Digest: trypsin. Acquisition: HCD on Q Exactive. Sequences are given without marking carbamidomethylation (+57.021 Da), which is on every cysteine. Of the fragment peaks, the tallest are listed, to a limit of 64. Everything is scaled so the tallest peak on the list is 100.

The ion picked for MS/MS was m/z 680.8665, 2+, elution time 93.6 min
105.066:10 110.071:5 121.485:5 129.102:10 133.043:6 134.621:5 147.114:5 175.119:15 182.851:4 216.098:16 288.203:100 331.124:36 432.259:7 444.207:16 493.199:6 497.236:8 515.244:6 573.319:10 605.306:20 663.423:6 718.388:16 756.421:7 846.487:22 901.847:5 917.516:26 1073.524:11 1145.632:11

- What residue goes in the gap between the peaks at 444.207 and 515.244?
  The spacing comes out at 71.037. That corresponds to alanine (A), residue mass 71.037.

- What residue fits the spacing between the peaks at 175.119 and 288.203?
  The residue matching the gap of 113.084 is leucine or isoleucine (L/I), residue mass 113.084.

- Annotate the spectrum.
  288.203 [y(2)], 331.124 [b(3)], 917.516 [y(8)], 846.487 [y(7)], 605.306 [y(5)], 444.207 [b(4)], 216.098 [b(2)], 718.388 [y(6)], 175.119 [y(1)], 1073.524 [b(10)], 1145.632 [y(10)], 573.319 [y(10)^2+], 497.236 [b(5)-18], 756.421 [b(7)], 515.244 [b(5)]

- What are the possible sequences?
  SQDLAKIMADIR, confident

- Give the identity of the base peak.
  m/z 288.203 corresponds to y(2), i.e. the last 2 residues (IR), charge 1+.